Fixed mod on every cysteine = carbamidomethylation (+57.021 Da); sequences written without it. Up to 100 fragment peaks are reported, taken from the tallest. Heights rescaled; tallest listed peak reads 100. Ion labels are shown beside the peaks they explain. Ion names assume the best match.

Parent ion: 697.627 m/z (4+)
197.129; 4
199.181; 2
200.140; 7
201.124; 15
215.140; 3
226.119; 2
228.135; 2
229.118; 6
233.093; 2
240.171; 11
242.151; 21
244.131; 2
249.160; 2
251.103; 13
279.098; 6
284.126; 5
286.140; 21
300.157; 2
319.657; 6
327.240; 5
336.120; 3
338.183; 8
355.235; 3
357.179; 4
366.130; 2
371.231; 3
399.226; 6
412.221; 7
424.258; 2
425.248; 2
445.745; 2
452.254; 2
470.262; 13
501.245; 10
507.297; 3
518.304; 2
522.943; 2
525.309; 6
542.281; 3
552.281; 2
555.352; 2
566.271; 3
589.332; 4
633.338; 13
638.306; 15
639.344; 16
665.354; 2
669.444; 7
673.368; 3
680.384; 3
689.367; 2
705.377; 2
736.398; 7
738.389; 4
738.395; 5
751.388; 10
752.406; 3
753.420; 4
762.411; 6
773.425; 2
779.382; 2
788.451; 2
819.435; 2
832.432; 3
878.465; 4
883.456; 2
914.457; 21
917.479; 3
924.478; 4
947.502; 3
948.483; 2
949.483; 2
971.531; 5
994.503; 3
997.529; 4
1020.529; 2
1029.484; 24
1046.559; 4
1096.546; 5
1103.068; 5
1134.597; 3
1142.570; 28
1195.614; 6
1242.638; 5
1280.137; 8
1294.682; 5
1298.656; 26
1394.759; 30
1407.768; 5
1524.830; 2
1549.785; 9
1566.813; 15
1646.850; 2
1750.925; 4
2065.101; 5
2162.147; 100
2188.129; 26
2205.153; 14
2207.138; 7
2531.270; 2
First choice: unidentified
Neutral mass: 2786.479 Da

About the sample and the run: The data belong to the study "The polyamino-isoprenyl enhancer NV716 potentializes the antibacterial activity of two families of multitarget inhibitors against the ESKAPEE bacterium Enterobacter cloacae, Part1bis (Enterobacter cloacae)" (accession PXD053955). The sample originates from Enterobacter cloacae. Sample conditions: strain: ATCC 23355; material: cell lysate; extract: streptavidin enrichment of click-labelled proteins. Peptides were generated by digestion with trypsin. Data were collected on Q Exactive Plus. These are deconvoluted peaks, so an ion of higher charge, the precursor included, can appear at its 1+ m/z.